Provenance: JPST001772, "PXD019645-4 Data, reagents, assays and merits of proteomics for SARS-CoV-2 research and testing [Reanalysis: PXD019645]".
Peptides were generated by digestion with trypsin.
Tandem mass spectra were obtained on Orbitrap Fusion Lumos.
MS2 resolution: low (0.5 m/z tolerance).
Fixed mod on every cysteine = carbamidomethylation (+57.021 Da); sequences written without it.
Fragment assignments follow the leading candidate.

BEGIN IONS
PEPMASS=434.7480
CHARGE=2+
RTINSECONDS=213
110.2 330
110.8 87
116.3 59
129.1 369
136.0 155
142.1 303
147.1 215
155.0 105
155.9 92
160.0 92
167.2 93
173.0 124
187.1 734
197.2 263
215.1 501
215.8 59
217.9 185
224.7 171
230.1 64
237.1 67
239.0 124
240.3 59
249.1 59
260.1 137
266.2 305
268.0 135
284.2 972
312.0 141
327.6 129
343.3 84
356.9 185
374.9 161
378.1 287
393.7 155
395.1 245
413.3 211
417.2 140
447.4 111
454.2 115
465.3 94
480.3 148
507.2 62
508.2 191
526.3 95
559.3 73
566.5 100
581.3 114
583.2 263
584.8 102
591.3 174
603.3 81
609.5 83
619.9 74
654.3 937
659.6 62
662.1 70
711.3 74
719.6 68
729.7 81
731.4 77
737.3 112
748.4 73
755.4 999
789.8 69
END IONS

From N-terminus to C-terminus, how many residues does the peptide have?
Residue count: 8.

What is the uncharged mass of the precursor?
Using (m/z − 1.00728) × 2, the mass is 867.481 Da.

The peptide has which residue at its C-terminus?
Lysine, written K.

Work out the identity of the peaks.
y1 +K (147.1); y2 +H (284.2); y3 +E (413.3); y4 +L (526.3); y5 +G (583.2); y6 +A (654.3); y7 +T (755.4); b2 +IT (215.1); y1-H2O (129.1); y2-H2O (266.2); y4-H2O (508.2); b2-H2O (197.2); a2 (187.1); imm(H) (110.2)

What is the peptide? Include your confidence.
#1 ITAGLEHK	99%

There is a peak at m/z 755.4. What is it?
The peak at m/z 755.4 comes from y7, that is, the last 7 residues (TAGLEHK), charge 1+.

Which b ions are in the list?
b2.

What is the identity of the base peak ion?
Peak m/z 755.4 -> y7: the last 7 residues (TAGLEHK), charge 1+.

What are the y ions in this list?
y1, y2, y3, y4, y5, y6 and y7.